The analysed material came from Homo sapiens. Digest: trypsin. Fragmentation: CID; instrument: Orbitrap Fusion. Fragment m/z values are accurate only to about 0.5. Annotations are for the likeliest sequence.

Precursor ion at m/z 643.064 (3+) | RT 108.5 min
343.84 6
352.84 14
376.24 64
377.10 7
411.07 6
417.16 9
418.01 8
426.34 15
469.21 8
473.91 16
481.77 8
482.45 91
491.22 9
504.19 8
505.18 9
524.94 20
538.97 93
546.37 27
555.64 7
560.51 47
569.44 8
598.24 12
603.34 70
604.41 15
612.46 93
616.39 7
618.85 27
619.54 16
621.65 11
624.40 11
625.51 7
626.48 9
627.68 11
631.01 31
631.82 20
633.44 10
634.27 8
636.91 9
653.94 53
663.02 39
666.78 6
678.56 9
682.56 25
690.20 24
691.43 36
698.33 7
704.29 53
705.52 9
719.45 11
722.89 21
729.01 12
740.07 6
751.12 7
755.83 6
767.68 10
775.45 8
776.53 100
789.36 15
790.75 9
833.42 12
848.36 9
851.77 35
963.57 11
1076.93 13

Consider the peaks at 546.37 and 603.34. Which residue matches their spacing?
The step is 56.97; glycine (G) has residue mass 57.02 and matches it.

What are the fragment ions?
m/z 352.84: y4²⁺
m/z 376.24: y1
m/z 377.10: y1 isotope
m/z 426.34: y5²⁺
m/z 482.45: b7²⁺
m/z 538.97: b8²⁺
m/z 546.37: y2
m/z 603.34: y3
m/z 604.41: y3 isotope
m/z 612.46: b9²⁺
m/z 616.39: y9-H2O²⁺
m/z 653.94: b10-H2O²⁺
m/z 663.02: b10²⁺
m/z 678.56: b4
m/z 682.56: b11-H2O²⁺
m/z 691.43: b11²⁺
m/z 704.29: y4
m/z 776.53: b12²⁺
m/z 963.57: b7

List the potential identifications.
[TMT6plex]-VHLVGIDIFTGK[Acetyl]K[TMT6plex]
ID confidence: 0.99

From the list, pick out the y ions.
y1, y2, y3, y4 and y5.

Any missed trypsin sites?
No, none.